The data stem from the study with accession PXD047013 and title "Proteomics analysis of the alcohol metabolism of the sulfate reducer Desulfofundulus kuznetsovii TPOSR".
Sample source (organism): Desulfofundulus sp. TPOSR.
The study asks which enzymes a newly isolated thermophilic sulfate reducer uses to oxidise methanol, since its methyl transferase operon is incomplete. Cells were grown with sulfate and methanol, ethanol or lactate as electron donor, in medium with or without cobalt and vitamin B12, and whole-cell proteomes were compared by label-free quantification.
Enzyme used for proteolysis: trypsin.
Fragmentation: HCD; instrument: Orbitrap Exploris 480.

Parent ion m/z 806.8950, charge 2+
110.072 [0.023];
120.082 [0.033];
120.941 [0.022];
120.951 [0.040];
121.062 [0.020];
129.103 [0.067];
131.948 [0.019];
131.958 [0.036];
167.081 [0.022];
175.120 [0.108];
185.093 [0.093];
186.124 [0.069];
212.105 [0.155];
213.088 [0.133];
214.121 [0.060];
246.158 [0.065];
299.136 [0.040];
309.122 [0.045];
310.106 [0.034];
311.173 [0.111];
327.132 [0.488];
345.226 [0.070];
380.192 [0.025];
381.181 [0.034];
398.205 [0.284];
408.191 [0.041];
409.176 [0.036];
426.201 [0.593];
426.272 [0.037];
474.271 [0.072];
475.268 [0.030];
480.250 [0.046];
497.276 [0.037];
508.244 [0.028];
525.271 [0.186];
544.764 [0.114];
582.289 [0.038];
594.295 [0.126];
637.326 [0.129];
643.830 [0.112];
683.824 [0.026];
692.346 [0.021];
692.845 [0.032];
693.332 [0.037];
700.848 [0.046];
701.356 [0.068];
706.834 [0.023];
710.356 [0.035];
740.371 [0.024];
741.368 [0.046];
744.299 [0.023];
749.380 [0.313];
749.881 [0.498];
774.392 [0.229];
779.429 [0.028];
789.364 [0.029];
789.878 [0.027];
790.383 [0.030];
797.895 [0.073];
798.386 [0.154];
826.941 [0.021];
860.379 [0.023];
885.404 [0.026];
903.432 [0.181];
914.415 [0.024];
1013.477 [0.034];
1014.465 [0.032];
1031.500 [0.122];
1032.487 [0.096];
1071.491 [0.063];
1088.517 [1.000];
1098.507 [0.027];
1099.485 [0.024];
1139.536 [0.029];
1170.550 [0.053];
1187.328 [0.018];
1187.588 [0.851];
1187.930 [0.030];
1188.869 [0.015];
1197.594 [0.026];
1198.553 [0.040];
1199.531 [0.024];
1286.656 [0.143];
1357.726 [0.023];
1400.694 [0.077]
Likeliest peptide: DPNVVGQEHYEVAR, probability 99%
Mods: none
Formula: C69H105N21O24
Calculated monoisotopic mass: 1611.7641 Da
Share of listed intensity explained: 87%
Bond coverage: 13 of 13
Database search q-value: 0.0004
From protein: ATP synthase subunit beta (atpD, A0A1M6HP77)
Location: 348-361
Neutral mass: 1611.775 Da
Cleavage: one end was not made by the enzyme
Fragment ions: [(110.072, "immonium H"), (175.120, "y(1)"), (185.093, "a(2)"), (186.124, "NV-CO internal"), (212.105, "PN internal"), (213.088, "b(2)"), (214.121, "NV internal"), (246.158, "y(2)"), (299.136, "a(3)"), (309.122, "b(3)-H2O"), (310.106, "b(3)-NH3"), (311.173, "PNV internal"), (327.132, "b(3)"), (345.226, "y(3)"), (398.205, "a(4)"), (408.191, "b(4)-H2O"), (409.176, "b(4)-NH3"), (426.201, "b(4)"), (474.271, "y(4)"), (497.276, "a(5)"), (508.244, "b(5)-NH3"), (525.271, "b(5)"), (544.764, "y(9)^2+"), (582.289, "b(6)"), (594.295, "y(10)^2+"), (637.326, "y(5)"), (643.830, "y(11)^2+"), (692.346, "b(7)-H2O"), (693.332, "b(7)-NH3"), (700.848, "y(12)^2+"), (701.356, "y(12)^2+ iso1"), (710.356, "b(7)"), (740.371, "y(13)-H2O^2+"), (749.380, "y(13)^2+"), (749.881, "y(13)^2+ iso1"), (774.392, "y(6)"), (797.895, "prec-H2O^2+"), (798.386, "prec-NH3^2+"), (903.432, "y(7)"), (1013.477, "y(8)-H2O"), (1014.465, "y(8)-NH3"), (1031.500, "y(8)"), (1071.491, "y(9)-NH3"), (1088.517, "y(9)"), (1170.550, "y(10)-NH3"), (1187.588, "y(10)"), (1286.656, "y(11)"), (1400.694, "y(12)")]